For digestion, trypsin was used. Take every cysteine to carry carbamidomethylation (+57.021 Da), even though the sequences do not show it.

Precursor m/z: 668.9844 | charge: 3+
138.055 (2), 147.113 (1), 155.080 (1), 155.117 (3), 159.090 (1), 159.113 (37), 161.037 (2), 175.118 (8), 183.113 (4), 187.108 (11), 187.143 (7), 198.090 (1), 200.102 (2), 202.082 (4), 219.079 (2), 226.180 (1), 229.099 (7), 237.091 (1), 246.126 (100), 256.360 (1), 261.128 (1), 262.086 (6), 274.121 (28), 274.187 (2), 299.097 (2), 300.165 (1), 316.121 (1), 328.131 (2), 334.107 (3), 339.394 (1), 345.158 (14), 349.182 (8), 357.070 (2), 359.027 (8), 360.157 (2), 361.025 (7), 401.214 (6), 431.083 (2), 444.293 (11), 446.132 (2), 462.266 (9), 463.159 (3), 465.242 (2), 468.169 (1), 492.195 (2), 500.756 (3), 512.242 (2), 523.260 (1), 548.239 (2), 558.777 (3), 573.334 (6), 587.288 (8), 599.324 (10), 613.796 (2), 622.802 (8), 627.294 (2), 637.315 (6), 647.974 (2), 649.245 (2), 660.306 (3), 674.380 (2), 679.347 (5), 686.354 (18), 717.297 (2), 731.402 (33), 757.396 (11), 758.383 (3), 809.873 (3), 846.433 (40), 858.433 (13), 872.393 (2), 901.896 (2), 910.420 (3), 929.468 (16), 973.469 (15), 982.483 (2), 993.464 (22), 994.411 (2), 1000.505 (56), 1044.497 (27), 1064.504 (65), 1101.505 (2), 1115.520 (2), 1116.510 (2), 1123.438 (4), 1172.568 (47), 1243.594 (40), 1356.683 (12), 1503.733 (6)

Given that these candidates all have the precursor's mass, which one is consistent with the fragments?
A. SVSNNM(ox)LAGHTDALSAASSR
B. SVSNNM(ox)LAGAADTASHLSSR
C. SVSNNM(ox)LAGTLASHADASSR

Answer: B, SVSNNM(ox)LAGAADTASHLSSR.

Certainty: 99%
Peaks accounted for:
a2 159.113
y1 175.118
b2 187.108
AGA internal 200.102
y5^2 300.165
y3 349.182
y4 462.266
SNNM(ox) internal 463.159
y5 599.324
y13-17^2 613.796
y6 686.354
y7 757.396
y8 858.433
b18^2 872.393
y9 973.469
y10 1044.497
y12 1172.568
y13 1243.594
y14 1356.683
y15 1503.733
Further peaks fit a co-eluting peptide: CIAM(ox)DGTEGLVR, charge 2, m/z 669.31; its peaks: b2 274.121, y2 274.187, b3 345.158, y4 444.293, b4 492.195, y5 573.334, y6 674.380, y7 731.402, y8 846.433, y9 993.464, y10 1064.504